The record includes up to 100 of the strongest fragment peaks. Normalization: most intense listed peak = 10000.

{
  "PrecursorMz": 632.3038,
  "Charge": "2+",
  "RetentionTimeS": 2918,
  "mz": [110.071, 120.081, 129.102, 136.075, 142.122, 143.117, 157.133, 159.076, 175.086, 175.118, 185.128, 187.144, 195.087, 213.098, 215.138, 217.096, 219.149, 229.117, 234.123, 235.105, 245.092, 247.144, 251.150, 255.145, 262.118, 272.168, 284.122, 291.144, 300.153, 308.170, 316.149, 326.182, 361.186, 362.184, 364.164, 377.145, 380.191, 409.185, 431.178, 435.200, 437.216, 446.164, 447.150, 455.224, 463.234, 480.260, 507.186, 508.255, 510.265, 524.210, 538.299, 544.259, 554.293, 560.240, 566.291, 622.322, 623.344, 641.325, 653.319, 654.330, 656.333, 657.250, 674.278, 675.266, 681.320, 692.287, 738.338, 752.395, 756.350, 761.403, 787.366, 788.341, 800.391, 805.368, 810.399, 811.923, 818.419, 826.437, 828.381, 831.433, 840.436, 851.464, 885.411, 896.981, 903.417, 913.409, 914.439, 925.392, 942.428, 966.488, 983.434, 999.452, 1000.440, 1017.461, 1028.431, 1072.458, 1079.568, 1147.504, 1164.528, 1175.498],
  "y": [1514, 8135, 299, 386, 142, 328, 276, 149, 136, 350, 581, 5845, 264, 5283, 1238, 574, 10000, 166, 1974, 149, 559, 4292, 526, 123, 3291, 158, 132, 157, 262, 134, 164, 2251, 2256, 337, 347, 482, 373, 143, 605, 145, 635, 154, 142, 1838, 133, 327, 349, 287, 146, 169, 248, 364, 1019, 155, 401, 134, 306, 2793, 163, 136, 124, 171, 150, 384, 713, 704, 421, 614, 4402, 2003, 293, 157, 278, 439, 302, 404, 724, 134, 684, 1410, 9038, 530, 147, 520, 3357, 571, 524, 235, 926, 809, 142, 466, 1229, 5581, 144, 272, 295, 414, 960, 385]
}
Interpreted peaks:
y2	213.10
y3	326.18
y4	455.22
y5	554.29
y6	641.33
y7	756.35
y8	903.42
y9	1017.46
y10	1164.53
b2	247.14
b3	361.19
b4	508.26
y2-18	195.09
y3-18	308.17
y4-18	437.22
y7-18	738.34
y8-18	885.41
y9-18	999.45
y9-17	1000.44
y10-17	1147.50
a2	219.15
a4	480.26
internal-VE	229.12
internal-FN-28	234.12
internal-LH	251.15
internal-FN	262.12
internal-SVE	316.15
internal-ELH-18	362.18
internal-NFD	377.15
internal-ELH	380.19
internal-FNF	409.19
internal-DSVE	431.18
internal-FNFD	524.21
immonium H	110.07
immonium F	120.08
Top candidate: VFNFDSVELHG
Assignment confidence: 99%
Modifications: none | Chemical formula: C58H82N14O18 | Matched intensity: 63% | Bond coverage: 9 of 10 | Protein: WD repeat-containing protein 20 (WDR20, Q8TBZ3) | Protein's organism: Homo sapiens

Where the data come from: The biological source of the sample is Homo sapiens. Peptide fragmentation: HCD.